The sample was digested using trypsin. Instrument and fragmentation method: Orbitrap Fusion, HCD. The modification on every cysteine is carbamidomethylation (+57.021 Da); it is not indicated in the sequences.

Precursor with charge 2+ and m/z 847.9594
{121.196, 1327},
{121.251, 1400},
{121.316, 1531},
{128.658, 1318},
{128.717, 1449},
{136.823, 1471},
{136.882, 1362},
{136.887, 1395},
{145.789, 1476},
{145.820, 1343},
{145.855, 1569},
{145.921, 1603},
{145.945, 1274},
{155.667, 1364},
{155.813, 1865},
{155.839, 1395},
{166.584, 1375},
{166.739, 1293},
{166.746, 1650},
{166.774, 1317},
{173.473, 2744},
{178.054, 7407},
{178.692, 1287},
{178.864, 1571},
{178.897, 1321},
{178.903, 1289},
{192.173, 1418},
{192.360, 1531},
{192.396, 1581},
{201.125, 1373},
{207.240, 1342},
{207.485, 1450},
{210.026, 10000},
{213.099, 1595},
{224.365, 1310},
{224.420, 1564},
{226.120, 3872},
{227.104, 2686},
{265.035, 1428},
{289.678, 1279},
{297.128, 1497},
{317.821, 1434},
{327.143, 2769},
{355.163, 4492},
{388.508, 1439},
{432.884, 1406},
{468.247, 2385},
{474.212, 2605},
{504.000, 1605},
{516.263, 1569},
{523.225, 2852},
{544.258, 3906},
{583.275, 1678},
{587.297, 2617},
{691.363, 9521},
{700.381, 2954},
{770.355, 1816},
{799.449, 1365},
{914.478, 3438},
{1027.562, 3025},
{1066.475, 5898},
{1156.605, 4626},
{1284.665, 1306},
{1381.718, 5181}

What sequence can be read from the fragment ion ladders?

Neutral precursor mass: 1693.904 Da, from m/z 847.9594 at charge 2+.

Take water plus a proton (19.018) as the start and read the y series from the C-terminus:
y2 213.099: +194.081 = possibly G + H
y? 327.143: +114.044 = tentatively N, or G + G
y? 474.212: +147.069 = F
y? 587.297: +113.085 = L/I
y? 700.381: +113.084 = L/I
y? 799.449: +99.068 = V
y? 914.478: +115.029 = D
y? 1027.562: +113.084 = L/I
y? 1156.605: +129.043 = E
y? 1284.665: +128.060 = Q
y? 1381.718: +97.053 = P
From the end of the y ladder to the whole peptide (MH+): 313.19 = unidentified residues

So far the sequence reads [313.19 Da]PQELDVLLF[114.044 Da][194.081 Da], with masses in place of the unread parts. L = Leu or Ile.

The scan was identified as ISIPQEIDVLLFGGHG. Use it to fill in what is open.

313.19 Da is ISI, whose residues add up to 313.200.
114.044 Da is GG, whose residues add up to 114.043.
194.081 Da is HG, whose residues add up to 194.080.
Total: 1693.904 Da calculated, 1693.904 Da from the precursor.

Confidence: 0.99
Peak assignments: 201.13 = b2 | 213.10 = y2 | 327.14 = y4 | 355.16 = internal PQE | 468.25 = internal IPQE | 474.21 = y5 | 583.28 = internal PQEID | 587.30 = y6 | 691.36 = y13^2+ | 700.38 = y7 | 799.45 = y8 | 914.48 = y9 | 1027.56 = y10 | 1156.61 = y11 | 1284.67 = y12 | 1381.72 = y13